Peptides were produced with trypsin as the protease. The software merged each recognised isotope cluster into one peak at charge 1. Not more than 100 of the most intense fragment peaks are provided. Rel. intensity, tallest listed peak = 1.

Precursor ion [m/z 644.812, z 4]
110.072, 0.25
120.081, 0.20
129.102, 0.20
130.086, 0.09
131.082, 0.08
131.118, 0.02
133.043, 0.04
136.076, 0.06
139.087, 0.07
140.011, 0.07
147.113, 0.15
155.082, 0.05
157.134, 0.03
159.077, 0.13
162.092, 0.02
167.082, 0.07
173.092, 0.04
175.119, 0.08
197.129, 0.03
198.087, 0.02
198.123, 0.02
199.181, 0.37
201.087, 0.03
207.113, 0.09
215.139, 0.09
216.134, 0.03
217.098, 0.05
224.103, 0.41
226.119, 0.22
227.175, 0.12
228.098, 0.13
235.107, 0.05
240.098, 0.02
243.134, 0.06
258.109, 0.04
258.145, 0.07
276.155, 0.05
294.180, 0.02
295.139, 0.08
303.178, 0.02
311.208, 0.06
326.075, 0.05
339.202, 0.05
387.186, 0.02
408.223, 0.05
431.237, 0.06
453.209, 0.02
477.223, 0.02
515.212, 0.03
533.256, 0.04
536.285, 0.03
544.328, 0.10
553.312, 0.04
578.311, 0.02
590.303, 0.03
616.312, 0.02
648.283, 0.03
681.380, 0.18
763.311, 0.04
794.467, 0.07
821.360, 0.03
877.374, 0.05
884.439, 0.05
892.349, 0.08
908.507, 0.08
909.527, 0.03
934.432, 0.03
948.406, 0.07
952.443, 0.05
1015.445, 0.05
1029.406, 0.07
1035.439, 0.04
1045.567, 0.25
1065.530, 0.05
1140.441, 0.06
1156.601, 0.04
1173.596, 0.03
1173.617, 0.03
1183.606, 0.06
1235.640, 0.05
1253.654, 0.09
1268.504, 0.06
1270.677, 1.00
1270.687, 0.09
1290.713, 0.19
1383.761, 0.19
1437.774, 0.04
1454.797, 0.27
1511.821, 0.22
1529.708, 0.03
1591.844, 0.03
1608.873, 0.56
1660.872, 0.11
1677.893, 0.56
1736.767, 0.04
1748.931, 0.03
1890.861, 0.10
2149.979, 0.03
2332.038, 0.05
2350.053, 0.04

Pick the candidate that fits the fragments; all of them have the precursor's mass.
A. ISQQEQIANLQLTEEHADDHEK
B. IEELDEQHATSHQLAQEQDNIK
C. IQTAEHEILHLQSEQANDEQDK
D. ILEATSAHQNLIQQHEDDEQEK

ILEATSAHQNLIQQHEDDEQEK, candidate D. For the b and y ions, the match counts are 4 for A, 3 for B, 2 for C and 13 for D.

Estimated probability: 0.99
Labelled peaks:
147.113	y1
276.155	y2
533.256	y4
648.283	y5
763.311	y6
892.349	y7
1029.406	y8
515.212	y8++
1890.861	y15
2149.979	y18
2350.053	y20
227.175	b2
1065.530	b10
129.102	y1-H2O
130.086	y1-NH3
258.145	y2-H2O
387.186	y3-NH3
1140.441	y9-NH3
1268.504	y10-NH3
1736.767	y14-NH3
2332.038	y20-H2O
199.181	a2
110.072	H immonium